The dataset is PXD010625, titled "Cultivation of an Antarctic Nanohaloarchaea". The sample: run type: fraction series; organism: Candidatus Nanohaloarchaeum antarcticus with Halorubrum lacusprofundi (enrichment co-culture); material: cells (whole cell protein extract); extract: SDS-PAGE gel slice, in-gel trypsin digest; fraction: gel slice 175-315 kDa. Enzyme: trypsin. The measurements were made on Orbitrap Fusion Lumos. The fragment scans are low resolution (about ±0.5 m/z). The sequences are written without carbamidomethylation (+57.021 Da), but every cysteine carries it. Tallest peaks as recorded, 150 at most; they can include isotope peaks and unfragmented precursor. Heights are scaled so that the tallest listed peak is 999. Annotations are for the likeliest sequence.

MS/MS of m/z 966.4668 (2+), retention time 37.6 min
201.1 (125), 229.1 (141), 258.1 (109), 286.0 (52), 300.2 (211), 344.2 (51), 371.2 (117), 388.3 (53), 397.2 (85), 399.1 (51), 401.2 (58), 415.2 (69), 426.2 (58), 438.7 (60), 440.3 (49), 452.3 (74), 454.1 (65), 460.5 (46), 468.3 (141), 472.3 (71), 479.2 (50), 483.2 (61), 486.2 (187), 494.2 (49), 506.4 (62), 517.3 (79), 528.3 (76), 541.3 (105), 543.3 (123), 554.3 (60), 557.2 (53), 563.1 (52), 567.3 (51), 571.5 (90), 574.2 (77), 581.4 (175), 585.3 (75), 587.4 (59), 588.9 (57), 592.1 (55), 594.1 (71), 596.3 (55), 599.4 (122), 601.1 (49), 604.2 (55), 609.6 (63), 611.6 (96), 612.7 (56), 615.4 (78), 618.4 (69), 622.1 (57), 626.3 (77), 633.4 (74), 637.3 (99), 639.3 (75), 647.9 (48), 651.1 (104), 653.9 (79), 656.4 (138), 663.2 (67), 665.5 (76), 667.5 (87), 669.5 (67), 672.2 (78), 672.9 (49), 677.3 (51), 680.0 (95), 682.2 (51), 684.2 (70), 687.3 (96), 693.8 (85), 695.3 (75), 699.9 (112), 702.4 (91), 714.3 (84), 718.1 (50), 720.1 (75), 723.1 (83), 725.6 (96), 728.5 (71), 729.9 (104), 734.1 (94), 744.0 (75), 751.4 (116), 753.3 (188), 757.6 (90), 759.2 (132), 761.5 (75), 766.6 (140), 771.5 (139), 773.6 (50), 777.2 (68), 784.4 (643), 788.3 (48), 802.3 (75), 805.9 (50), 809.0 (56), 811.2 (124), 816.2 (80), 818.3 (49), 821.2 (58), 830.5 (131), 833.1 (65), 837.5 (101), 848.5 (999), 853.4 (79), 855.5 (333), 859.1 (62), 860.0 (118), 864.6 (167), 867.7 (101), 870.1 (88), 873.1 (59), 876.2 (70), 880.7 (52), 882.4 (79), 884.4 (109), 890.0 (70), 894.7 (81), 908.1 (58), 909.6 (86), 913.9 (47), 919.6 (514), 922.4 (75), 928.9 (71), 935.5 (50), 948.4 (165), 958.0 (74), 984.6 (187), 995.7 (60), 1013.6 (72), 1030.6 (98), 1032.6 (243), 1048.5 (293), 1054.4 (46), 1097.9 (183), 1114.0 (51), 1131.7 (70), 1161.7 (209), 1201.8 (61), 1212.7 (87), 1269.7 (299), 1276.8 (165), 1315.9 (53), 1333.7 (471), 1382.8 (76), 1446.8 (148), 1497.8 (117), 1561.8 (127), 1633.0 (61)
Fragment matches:
y4	452.3
y7 +GLE	751.4
y8 +P	848.5
y9 +A	919.6
y10 +E	1048.5
y11 +L	1161.7
y12 +D	1276.8
y13 +G	1333.7
y13++	667.5
y14 +L	1446.8
y15 +D	1561.8
b2 +DL	229.1
b3 +A	300.2
b4 +A	371.2
b5 +D	486.2
b6 +L	599.4
b7 +G	656.4
b8 +D	771.5
b9 +L	884.4
b10 +E	1013.6
y8-H2O	830.5
y10-H2O	1030.6
b5-H2O	468.3
b8-H2O	753.3
a2	201.1
a6	571.5
y5 or b6-H2O	581.4
What it could be:
1) DLAADLGDLEAPGLEM[Oxidation]GTK	0.99
Modified residues: oxidation on M16
Elemental formula: C81H134N20O32S
Share of listed intensity explained: 34%
Backbone bonds with an ion: 12 of 18
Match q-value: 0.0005
Observed mass: 1930.919 Da
Order not fixed by the main ion series: D1-L2, G13-E15, M16-K19